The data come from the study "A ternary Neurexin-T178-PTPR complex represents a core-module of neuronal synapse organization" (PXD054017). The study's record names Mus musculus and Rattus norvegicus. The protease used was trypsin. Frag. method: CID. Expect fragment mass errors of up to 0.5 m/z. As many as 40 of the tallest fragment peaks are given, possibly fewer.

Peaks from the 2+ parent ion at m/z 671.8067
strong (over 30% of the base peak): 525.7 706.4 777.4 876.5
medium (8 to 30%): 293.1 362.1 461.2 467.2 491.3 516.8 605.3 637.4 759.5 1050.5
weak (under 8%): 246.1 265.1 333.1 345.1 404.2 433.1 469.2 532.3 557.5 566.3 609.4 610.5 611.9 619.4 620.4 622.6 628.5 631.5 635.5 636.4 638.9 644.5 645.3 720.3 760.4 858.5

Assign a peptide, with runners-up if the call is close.
YEC[Propionamide]VATNSAGTR
Probability correct: 0.90

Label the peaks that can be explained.
333.1 = y3, 404.2 = y4, 491.3 = y5, 605.3 = y6, 706.4 = y7, 777.4 = y8, 876.5 = y9, 1050.5 = y10, 525.7 = y10^2, 293.1 = b2, 467.2 = b3, 566.3 = b4, 637.4 = b5, 759.5 = y8-H2O, 858.5 = y9-H2O, 516.8 = y10-H2O^2, 720.3 = b6-H2O, 265.1 = a2, 609.4 = a5

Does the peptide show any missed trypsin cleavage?
No site was missed.

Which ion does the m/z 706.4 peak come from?
The peak at m/z 706.4 is y7: the last 7 residues (TNSAGTR), charge 1+.

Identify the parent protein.
Receptor-type tyrosine-protein phosphatase delta (Ptprd, Q64487, Mus musculus), residues 205 to 216 (shared; other genes: 3).

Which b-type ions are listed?
b2, b3, b4 and b5.